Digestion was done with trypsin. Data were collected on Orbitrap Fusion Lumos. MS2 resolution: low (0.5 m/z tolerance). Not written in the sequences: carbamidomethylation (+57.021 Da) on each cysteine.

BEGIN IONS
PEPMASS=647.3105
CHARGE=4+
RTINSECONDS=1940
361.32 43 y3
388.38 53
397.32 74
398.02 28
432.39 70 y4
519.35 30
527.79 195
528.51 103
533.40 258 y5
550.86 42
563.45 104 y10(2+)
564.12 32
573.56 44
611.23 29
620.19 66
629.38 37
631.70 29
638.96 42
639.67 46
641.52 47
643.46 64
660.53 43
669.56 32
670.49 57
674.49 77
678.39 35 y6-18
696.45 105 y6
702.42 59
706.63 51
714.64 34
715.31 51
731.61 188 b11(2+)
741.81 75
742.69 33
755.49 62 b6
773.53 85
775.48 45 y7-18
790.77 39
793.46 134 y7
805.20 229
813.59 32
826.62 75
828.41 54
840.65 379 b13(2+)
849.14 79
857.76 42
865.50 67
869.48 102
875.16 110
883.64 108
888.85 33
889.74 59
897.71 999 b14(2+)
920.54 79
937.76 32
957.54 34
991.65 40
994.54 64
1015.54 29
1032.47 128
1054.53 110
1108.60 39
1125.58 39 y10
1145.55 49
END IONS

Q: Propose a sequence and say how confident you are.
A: RQELIDEYREEFANPYTAADR [very strong]

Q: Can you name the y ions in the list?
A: y3, y4, y5, y6, y7 and y10.

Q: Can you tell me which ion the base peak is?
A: What appears at m/z 897.71 is b14(2+), namely the first 14 residues (RQELIDEYREEFAN), charge 2+.